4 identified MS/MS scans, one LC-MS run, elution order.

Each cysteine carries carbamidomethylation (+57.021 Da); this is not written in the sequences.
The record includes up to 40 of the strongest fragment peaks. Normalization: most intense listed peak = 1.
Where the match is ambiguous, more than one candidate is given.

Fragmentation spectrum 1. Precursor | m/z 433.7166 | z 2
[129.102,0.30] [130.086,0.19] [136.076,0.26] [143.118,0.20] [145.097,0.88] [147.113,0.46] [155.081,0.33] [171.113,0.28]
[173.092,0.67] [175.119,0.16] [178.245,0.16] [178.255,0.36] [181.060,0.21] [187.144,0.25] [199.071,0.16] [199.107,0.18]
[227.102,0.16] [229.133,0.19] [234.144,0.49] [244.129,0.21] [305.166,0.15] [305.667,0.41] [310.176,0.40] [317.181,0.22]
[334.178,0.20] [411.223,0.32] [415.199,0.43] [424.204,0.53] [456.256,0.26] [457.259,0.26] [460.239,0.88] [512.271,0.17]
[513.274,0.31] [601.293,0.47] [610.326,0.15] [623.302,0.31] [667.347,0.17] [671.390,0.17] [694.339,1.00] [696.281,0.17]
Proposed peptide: TAAYPESK - confident, 98%
Peaks accounted for: 147.113 = y1 +K; 234.144 = y2 +S; 460.239 = y4 +PE; 623.302 = y5 +Y; 694.339 = y6 +A; 173.092 = b2 +TA; 244.129 = b3 +A; 129.102 = y1-H2O; 130.086 = y1-NH3; 155.081 = b2-H2O; 145.097 = a2; 199.107 = internal PE-CO; 227.102 = internal PE; 136.076 = immonium Y

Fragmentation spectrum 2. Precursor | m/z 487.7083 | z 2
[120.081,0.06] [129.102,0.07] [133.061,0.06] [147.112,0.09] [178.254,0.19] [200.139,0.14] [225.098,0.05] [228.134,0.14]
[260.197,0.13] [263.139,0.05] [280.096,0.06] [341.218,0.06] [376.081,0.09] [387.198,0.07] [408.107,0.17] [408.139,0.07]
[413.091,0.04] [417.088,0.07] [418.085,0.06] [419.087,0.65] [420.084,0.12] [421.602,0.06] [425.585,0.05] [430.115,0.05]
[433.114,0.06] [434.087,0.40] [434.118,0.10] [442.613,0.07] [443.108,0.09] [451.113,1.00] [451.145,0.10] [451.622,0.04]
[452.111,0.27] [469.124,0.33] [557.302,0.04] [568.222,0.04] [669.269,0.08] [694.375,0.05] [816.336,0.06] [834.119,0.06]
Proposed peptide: ASFTCTCK - fairly confident, 85%; alternatively anything else - doubtful, 15%
Peaks accounted for: 147.112 = y1 +K; 568.222 = y4 +CTC; 669.269 = y5 +T; 816.336 = y6 +F; 129.102 = y1-H2O; 120.081 = immonium F

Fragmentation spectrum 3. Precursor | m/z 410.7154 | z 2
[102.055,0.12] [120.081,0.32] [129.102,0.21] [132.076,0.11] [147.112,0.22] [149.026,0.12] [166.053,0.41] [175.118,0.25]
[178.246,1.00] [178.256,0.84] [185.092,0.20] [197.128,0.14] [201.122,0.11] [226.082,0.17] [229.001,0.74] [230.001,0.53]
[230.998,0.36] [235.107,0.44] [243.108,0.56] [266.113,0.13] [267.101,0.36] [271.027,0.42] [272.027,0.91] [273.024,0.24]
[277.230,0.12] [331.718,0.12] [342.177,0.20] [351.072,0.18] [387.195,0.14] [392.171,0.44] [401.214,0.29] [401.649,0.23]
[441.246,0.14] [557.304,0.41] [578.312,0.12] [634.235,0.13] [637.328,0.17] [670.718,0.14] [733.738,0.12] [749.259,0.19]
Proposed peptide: NQVVLTM[Oxidation] - confident, 99%
Peaks accounted for: 166.053 = y1 +M[Oxidation]; 267.101 = y2 +T; 243.108 = b2 +NQ; 342.177 = b3 +V; 441.246 = b4 +V; 102.055 = y1-CH4SO; 226.082 = b2-NH3

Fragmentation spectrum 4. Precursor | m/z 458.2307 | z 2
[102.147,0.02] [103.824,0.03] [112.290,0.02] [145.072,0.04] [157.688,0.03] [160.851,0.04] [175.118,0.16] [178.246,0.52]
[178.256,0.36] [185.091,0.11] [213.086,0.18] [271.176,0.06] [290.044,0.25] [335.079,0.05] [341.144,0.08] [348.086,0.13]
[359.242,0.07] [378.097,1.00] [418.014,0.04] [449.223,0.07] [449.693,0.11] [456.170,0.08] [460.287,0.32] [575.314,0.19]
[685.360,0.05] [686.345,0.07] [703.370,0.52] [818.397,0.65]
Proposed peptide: PDQDTAIR - confident, 99%
Peaks accounted for: 175.118 = y1 +R; 359.242 = y3 +AI; 460.287 = y4 +T; 575.314 = y5 +D; 703.370 = y6 +Q; 818.397 = y7 +D; 213.086 = b2 +PD; 341.144 = b3 +Q; 456.170 = b4 +D; 271.176 = y2-NH3; 685.360 = y6-H2O; 686.345 = y6-NH3; 185.091 = a2; 449.223 = p-H2O^2

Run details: Sample from Homo sapiens. Digest: trypsin. Instrument: Orbitrap Fusion Lumos; fragmentation: HCD.